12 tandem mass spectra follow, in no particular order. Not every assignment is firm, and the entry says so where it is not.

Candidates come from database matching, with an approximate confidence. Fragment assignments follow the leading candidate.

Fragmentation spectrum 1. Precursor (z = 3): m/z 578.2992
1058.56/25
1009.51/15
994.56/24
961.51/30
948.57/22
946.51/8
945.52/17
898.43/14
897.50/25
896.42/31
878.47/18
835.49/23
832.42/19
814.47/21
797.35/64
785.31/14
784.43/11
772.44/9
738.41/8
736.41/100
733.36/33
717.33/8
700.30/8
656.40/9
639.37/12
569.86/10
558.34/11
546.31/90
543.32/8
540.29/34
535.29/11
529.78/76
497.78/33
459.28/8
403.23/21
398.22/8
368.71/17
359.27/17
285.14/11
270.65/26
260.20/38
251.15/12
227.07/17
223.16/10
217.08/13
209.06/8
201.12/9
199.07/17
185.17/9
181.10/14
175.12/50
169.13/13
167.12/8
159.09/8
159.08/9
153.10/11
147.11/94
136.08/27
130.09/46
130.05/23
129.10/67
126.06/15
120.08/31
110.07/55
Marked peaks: imm H (110.07), imm F (120.08), a1 (130.05), y1 (175.12), a2 (217.08), b2-H2O (227.07), y4^2 (270.65), y6^2 (368.71), y3 (403.23), y4 (540.29), y9^2 (543.32), y5 (639.37), y6 (736.41), y7 (835.49), y8 (948.57)
ID: [Acetyl]-DSQQFHLVPVHLDR
Chance of being right: 0.75
Competing matches: -
Precursor neutral mass: 1731.876 Da

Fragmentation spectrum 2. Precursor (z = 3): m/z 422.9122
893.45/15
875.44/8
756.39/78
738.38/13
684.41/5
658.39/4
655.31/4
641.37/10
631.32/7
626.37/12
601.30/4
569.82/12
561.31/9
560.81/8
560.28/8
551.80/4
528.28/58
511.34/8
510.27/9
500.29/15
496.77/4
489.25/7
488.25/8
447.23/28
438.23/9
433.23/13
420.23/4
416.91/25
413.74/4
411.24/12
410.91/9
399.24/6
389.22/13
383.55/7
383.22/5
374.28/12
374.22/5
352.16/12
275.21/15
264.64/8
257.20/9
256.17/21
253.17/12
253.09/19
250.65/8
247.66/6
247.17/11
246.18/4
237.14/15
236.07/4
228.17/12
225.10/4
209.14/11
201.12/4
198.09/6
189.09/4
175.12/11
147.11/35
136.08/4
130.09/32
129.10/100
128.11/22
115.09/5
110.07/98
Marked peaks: imm H (110.07), a1 (128.11), y1-H2O (129.10), y1-NH3 (130.09), y1 (147.11), int(HV-CO) (209.14), int(DH-CO) (225.10), int(VK) (228.17), int(HV) (237.14), int(DH) (253.09), y4^2 (256.17), y2-H2O (257.20), b4^2 (264.64), y2 (275.21), int(DHV) (352.16), y3 (374.28), b3 (399.24), precursor-H2O^3 (416.91), b7-H2O^2 (438.23), b7^2 (447.23), b8-NH3^2 (488.25), b8^2 (496.77), a4 (500.29), b4-H2O (510.27), y4 (511.34), b4 (528.28), b9-H2O^2 (551.80), b9^2 (560.81), b9^2+i (561.31), y5 (626.37), b5 (641.37), b6-H2O (738.38), b6 (756.39), b7-H2O (875.44), b7 (893.45)
ID: [Acetyl]-LRSEIDHVKK
Chance of being right: 0.80
Competing matches: -
Precursor neutral mass: 1265.715 Da

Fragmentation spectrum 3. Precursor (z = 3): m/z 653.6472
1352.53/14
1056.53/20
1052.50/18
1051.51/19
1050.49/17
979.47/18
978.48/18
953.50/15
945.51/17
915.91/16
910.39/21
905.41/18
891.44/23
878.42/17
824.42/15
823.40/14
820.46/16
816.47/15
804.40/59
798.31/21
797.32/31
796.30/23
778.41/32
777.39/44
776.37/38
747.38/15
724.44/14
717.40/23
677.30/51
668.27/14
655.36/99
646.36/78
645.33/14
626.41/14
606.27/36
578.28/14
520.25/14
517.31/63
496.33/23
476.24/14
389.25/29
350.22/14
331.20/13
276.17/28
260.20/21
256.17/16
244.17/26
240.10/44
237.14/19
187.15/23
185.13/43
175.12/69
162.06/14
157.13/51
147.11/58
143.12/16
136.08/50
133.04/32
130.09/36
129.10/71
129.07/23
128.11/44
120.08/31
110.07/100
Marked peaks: imm H (110.07), a2 (157.13), y1 (175.12), b2 (185.13), y2 (276.17), y3 (389.25), y4 (517.31), y5 (646.36), y6 (777.39), b7 (823.40), y7 (891.44), y8 (978.48), b10-H2O (1050.49)
ID: LAESH[Carbamidomethyl]VESASNMEQLTR
Chance of being right: 0.45
Competing matches: LAESHVE[Carbamidomethyl]SASNMEQLTR (0.20); LAE[Carbamidomethyl]SHVESASNMEQLTR (0.05)
Precursor neutral mass: 1957.920 Da

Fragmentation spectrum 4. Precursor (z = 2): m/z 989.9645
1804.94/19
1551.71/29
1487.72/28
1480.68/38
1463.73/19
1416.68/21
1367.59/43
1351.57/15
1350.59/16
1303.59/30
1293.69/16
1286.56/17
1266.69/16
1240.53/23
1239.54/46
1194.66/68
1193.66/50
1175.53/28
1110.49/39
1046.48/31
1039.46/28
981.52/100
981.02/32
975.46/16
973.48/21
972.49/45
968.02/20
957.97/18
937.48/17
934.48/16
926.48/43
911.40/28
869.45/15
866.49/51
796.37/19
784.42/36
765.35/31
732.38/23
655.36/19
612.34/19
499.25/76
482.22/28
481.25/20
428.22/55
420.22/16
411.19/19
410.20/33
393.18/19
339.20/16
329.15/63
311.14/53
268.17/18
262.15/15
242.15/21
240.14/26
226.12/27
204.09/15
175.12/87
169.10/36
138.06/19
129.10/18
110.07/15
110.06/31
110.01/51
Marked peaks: y1 (175.12), y2 (262.15), b3-H2O (311.14), b3 (329.15), b4-H2O (410.20), b4-NH3 (411.19), y4 (420.22), b4 (428.22), b5-H2O (481.25), b5-NH3 (482.22), b5 (499.25), b6 (612.34), y7 (796.37), b8 (869.45), y8 (911.40), precursor-CH4SO^2 (957.97), y9-CH4SO (975.46), y9 (1039.46), y10 (1110.49), y11 (1239.54), y12 (1367.59), y13-CH4SO (1416.68), y13 (1480.68), y14-CH4SO (1487.72), y14 (1551.71)
ID: [Acetyl]-QGTVALQEAQDTM[Oxidation]QGTSR
Chance of being right: 0.85
Competing matches: -
Share of listed intensity explained: 43%
Protein: Laminin subunit beta-3 (LAMB3, Q13751)
Precursor neutral mass: 1977.914 Da

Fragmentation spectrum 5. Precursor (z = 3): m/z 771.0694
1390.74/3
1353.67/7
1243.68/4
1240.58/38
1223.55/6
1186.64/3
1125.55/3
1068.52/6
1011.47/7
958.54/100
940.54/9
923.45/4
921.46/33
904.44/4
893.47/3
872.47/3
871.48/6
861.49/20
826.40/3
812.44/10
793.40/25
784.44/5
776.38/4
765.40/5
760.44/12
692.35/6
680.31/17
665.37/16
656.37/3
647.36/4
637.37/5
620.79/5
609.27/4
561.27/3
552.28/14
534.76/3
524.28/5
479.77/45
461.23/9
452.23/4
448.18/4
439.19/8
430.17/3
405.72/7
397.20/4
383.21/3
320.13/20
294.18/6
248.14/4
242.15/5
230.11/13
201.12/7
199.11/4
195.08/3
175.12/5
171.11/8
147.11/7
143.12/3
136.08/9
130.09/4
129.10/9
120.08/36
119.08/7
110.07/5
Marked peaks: imm H (110.07), imm F (120.08), y1-H2O (129.10), y1-NH3 (130.09), y1 (147.11), int(PT-CO) (171.11), int(PT) (199.11), b2 (230.11), int(LQ) (242.15), y2 (294.18), int(FGD) (320.13), b8^2 (397.20), int(PTSH[Oxidation]) (439.19), b9-H2O^2 (452.23), b9^2 (461.23), y8^2 (479.77), b10^2 (534.76), b6 (609.27), b12^2 (620.79), y5-NH3 (656.37), int(PTSH[Oxidation]LL) (665.37), b7 (680.31), y6 (760.44), precursor-NH3^3 (765.40), b15^2 (776.38), b8 (793.40), y7 (861.49), y16-H2O^2 (871.48), a9 (893.47), b9-NH3 (904.44), b9 (921.46), y8-H2O (940.54), y8 (958.54), b10 (1068.52), b11 (1125.55), y10 (1186.64), b12-NH3 (1223.55), b12 (1240.58), y11 (1243.68), b13 (1353.67), y12 (1390.74)
ID: TQANHGALQFGDIPTSH[Oxidation]LLFK
Chance of being right: 0.70
Competing matches: -
Precursor neutral mass: 2310.186 Da

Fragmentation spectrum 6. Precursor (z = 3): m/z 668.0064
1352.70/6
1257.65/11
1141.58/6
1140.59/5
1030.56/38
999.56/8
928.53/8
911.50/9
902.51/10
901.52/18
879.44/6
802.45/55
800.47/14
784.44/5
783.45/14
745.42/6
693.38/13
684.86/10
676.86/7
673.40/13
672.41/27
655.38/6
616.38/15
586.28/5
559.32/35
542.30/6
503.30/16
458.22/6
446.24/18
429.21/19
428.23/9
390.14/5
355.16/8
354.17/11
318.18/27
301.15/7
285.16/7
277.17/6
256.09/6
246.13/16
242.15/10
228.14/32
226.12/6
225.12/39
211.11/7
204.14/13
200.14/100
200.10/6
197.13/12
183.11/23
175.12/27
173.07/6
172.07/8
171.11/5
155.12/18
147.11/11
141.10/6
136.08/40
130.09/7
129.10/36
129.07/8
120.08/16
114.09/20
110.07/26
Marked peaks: y1-H2O (129.10), y1-NH3 (130.09), y1 (147.11), int(LG) (171.11), int(GN) (172.07), int(AQ) (200.10), a2 (200.14), y2 (204.14), b2-NH3 (211.11), b2 (228.14), int(QL) (242.15), b3 (285.16), y3-NH3 (301.15), y3 (318.18), int(GNW[Dioxidation]) (390.14), y4-H2O (428.23), y4-NH3 (429.21), y4 (446.24), y5-NH3 (542.30), y5 (559.32), y6-NH3 (655.38), y6 (672.41), y12-NH3^2 (684.86), y12^2 (693.38), y7-NH3 (783.45), y7 (800.47), y15-NH3^2 (879.44), y8-NH3 (911.50), y8 (928.53), y9 (999.56), y11 (1257.65)
ID: NLGNW[Dioxidation]KEEAQQLLQNGK
Chance of being right: 0.85
Competing matches: -
Share of listed intensity explained: 49%
Protein: Laminin subunit gamma-2 (LAMC2, Q13753)
Precursor neutral mass: 2000.997 Da

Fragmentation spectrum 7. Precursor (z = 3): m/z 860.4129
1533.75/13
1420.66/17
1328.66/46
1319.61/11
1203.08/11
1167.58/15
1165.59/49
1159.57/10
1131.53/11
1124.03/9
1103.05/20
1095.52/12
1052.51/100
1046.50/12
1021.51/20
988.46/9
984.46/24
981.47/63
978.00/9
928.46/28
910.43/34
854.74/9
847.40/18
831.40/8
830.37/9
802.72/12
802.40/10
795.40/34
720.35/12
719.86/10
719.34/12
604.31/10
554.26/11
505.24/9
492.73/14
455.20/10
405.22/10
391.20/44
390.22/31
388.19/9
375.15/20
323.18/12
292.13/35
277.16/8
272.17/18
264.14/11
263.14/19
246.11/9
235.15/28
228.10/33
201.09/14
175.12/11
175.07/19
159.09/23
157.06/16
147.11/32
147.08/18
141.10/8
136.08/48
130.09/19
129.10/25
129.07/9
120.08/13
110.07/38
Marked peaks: imm H (110.07), imm F (120.08), y1-H2O (129.10), y1-NH3 (130.09), imm Y (136.08), a2 (147.08), y1 (147.11), b2-H2O (157.06), imm W (159.09), b2 (175.07), int(AE) (201.09), b3-H2O (228.10), b3 (246.11), int(HK[Carbamidomethyl]) (323.18), b4 (375.15), y3 (390.22), y8^2 (492.73), y4 (505.24), y5 (604.31), y6 (719.34), y7-NH3 (830.37), y21^3 (831.40), y7 (847.40), precursor-NH3^3 (854.74), y15^2 (928.46), y16^2 (978.00), y8 (984.46), b17^2 (988.46), y17^2 (1021.51), b9 (1046.50), b19^2 (1095.52), y18^2 (1103.05), b20^2 (1124.03), y9 (1131.53), b10 (1159.57), y19^2 (1167.58), y20^2 (1203.08), y11 (1319.61), y12 (1420.66), y13 (1533.75)
ID: SSAEYSVHK[Carbamidomethyl]ITSTFHQDVDGWK
Chance of being right: 0.45
Competing matches: SSAEYSVH[Carbamidomethyl]KITSTFHQDVDGWK (0.30)
Precursor neutral mass: 2578.217 Da

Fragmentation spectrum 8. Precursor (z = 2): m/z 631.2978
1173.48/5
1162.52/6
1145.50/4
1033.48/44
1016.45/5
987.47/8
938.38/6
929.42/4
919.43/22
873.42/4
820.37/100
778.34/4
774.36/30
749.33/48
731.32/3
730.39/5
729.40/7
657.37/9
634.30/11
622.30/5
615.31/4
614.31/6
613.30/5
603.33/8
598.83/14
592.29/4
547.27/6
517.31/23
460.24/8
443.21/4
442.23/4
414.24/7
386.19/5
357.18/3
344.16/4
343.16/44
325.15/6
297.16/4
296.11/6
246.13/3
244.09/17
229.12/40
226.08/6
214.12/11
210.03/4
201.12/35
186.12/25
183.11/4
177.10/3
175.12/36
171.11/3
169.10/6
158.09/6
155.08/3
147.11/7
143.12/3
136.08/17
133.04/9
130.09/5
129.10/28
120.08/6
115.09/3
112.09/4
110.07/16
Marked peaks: imm R-NH3 (112.09), int(VA-CO) (143.12), int(GP) (155.08), y1-NH3 (158.09), int(VA) (171.11), y1 (175.12), int(NV-CO) (186.12), a2 (201.12), int(NV) (214.12), int(EN-H2O) (226.08), b2 (229.12), int(EN) (244.09), b3-H2O (325.15), b3 (343.16), y3-NH3 (386.19), b4 (442.23), y4-NH3 (443.21), y4 (460.24), y5 (547.27), precursor-H2O^2 (622.30), y6 (634.30), y7-H2O (731.32), y7 (749.33), y8 (820.37), y9 (919.43), y10-NH3 (1016.45), y10 (1033.48), y11-NH3 (1145.50), y11 (1162.52)
ID: VENVAS[Formyl]SSGPMR
Chance of being right: 0.90
Competing matches: -
Share of listed intensity explained: 65%
Protein: Laminin subunit beta-3 (LAMB3, Q13751)
Precursor neutral mass: 1260.581 Da

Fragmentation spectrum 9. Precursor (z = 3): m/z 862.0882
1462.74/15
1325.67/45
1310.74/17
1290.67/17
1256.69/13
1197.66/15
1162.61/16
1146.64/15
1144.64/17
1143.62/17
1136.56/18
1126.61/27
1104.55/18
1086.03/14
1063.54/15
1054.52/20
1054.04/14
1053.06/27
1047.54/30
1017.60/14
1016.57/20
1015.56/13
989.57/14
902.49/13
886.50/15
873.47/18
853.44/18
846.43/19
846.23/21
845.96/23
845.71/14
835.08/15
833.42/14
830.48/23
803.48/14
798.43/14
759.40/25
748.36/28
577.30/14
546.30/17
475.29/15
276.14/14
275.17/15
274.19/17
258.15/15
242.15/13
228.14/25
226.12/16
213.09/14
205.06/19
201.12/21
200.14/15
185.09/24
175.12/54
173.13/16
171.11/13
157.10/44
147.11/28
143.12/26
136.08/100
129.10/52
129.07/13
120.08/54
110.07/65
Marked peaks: none made
ID: unknown
Precursor neutral mass: 2583.243 Da

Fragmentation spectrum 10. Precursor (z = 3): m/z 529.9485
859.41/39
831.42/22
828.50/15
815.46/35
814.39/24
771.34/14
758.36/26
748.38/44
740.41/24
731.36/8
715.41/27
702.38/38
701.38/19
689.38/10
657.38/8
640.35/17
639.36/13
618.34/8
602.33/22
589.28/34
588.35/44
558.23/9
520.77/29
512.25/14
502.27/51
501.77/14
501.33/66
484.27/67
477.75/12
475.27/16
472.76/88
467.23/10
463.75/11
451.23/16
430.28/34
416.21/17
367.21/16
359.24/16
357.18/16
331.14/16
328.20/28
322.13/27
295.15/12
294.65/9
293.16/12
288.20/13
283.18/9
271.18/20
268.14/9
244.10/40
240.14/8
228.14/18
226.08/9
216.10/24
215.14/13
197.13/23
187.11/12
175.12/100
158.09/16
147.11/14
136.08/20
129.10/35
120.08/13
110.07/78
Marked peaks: imm H (110.07), y1-NH3 (158.09), y1 (175.12), y2-NH3 (271.18), y2 (288.20), b6-H2O^2 (322.13), y3-NH3 (328.20), b6^2 (331.14), y6 (602.33), y7 (715.41), y8 (828.50)
ID: HP[Oxidation]SAHDVILEGAGLR
Chance of being right: 0.15
Competing matches: HPSAH[Oxidation]DVILEGAGLR (0.15); H[Oxidation]PSAHDVILEGAGLR (0.10)
Precursor neutral mass: 1586.824 Da

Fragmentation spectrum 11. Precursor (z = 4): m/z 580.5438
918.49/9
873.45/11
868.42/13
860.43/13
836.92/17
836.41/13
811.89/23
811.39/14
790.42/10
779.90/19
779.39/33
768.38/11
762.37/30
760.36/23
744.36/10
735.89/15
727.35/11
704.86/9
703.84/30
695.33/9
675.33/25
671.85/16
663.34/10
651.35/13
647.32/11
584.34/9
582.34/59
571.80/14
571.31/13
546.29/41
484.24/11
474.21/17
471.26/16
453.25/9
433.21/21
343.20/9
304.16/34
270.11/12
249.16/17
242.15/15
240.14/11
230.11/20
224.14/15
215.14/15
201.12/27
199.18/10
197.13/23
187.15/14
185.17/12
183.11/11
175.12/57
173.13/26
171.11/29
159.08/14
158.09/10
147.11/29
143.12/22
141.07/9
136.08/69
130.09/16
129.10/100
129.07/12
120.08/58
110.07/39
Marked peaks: y1-NH3 (158.09), y1 (175.12), b2-H2O (224.14), b2 (242.15), y2 (304.16), b3 (343.20), y3 (433.21), b4-H2O (453.25), b4 (471.26), y4 (546.29), b5 (584.34), y11-CH4SO^2 (671.85), y5 (675.33), y11-NH3^2 (695.33), y11^2 (703.84), y6-H2O (744.36), y6 (762.37), b7-NH3 (768.38), b13^2 (779.39), y13^2 (811.39), y13^2+i (811.89), y14-CH4SO^2 (836.41), y14-CH4SO^2+i (836.92), y14^2 (868.42)
ID: [Acetyl]-AKTQINSQLRPMM[Oxidation]SELEER
Chance of being right: 0.55
Competing matches: [Acetyl]-AKTQINSQLRPM[Oxidation]MSELEER (0.30)
Protein: Laminin subunit gamma-2 (LAMC2, Q13753)
Precursor neutral mass: 2318.146 Da

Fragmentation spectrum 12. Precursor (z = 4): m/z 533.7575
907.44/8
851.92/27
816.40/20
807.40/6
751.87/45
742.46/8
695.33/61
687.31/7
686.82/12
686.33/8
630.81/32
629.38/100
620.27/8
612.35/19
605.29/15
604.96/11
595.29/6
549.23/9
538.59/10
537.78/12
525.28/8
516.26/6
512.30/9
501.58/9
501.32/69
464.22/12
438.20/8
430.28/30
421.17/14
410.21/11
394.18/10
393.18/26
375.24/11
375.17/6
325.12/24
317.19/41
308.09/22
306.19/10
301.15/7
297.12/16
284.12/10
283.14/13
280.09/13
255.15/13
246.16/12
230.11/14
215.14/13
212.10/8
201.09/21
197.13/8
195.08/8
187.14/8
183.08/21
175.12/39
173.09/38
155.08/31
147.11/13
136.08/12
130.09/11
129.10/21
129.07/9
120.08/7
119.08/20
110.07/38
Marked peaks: imm H (110.07), imm Y (136.08), a2 (173.09), y1 (175.12), b2-H2O (183.08), b2 (201.09), int(ATQ-H2O) (283.14), b3-H2O (284.12), int(ATQ) (301.15), y3 (375.24), y12^3 (501.58), y4 (512.30), y8^2 (537.78), y9^2 (595.29), y10^2 (630.81), y11-H2O^2 (686.33), y11-NH3^2 (686.82), y11^2 (695.33), y12^2 (751.87), y13^2 (816.40), y14^2 (851.92), y15-NH3^2 (907.44)
ID: EATQAEIEADRS[Formyl]YQHSLR
Chance of being right: 0.85
Competing matches: -
Share of listed intensity explained: 39%
Protein: Laminin subunit gamma-2 (LAMC2, Q13753)
Precursor neutral mass: 2131.001 Da

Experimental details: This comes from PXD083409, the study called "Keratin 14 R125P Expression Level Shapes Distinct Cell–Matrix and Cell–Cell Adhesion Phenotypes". In terms of species, the sample is from Homo sapiens. Protease: trypsin. These spectra were measured on Q Exactive HF.